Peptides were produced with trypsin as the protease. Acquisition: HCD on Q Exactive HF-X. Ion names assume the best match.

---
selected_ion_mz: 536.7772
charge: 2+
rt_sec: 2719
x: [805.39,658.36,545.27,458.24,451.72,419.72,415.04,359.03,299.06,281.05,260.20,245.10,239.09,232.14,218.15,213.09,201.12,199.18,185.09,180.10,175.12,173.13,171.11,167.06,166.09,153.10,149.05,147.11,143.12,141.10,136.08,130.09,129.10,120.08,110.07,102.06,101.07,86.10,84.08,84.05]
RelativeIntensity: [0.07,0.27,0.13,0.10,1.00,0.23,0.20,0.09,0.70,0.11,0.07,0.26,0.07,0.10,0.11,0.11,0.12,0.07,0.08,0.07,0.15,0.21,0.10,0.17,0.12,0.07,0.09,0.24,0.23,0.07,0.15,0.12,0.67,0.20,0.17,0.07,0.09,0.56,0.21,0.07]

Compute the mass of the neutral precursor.
Applying (m/z − 1.00728) × 2 yields 1071.540 Da.

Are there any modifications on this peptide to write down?
Yep: oxidation on M4.

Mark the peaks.
- imm(E-H2O), 84.05
- imm(L/I), 86.10
- imm(E), 102.06
- a2, 143.12
- b2-H2O, 153.10
- b2, 171.11
- y1, 175.12
- y2, 232.14
- y8-CH4SO++, 419.72
- y8++, 451.72
- y4, 458.24
- y5, 545.27
- y6, 658.36
- y7, 805.39

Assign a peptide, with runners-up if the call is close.
GIPM(+15.99)LSPEGR, firm

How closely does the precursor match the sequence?
Calculation gives m/z 536.7764, hence an error of +1.5 ppm.

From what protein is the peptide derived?
15-cis-phytoene synthase (PSY, D7FT46), residues 424 to 433.

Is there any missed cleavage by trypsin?
No.

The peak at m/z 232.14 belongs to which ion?
m/z 232.14 = y2; the last 2 residues (GR), charge 1+.